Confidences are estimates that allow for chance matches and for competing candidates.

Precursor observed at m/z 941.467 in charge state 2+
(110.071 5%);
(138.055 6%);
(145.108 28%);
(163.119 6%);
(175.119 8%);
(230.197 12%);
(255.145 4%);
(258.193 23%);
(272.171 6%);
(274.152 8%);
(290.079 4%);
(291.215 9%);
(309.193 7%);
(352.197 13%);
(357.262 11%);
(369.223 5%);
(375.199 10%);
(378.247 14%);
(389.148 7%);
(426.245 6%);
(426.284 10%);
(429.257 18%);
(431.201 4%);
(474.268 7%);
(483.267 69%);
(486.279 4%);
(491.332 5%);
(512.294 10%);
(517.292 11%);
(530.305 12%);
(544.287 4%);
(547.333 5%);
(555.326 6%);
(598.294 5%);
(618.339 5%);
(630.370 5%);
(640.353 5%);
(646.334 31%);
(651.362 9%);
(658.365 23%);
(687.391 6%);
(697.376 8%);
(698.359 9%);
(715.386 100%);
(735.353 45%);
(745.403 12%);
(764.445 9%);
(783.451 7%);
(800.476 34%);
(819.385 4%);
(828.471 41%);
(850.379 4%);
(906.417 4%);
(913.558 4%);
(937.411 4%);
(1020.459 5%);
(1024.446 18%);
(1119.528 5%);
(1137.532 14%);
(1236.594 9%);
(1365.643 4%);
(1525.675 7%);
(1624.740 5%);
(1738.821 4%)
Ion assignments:
mz,ion
175.12,y1
272.17,y2
369.22,y3
426.25,y4
483.27,y5
598.29,y6
735.35,y7
850.38,y8
937.41,y9
1024.45,y10
1137.53,y11
1236.59,y12
1365.64,y13
1525.68,y14
1624.74,y15
258.19,b1
357.26,b2
517.29,b3
646.33,b4
745.40,b5
255.15,y2-NH3
352.20,y3-NH3
230.20,a1
618.34,a4
290.08,internal C[Carbamidomethyl]E
389.15,internal VC[Carbamidomethyl]E
110.07,imm. H
145.11,intact tag
Proposed sequence: [iTRAQ4plex]-IVC[Carbamidomethyl]EVLSSDHDGGPPR
How sure: high
Monoisotopic mass: 1880.9172 Da
Intensity explained: 47%
Protein match: Ropporin-1 (Ropn1, Q9ESG2)
Residues: 140-155
Species: Mus musculus
Precursor neutral mass: 1880.919 Da

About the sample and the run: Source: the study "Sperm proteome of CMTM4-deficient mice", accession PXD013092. Organism(s): Mus musculus. Conditions of this sample: material: sperm; itraq mix: Cmtm4 knockout and wild type. Proteins were subjected to digestion with trypsin. MS/MS acquired on Q Exactive.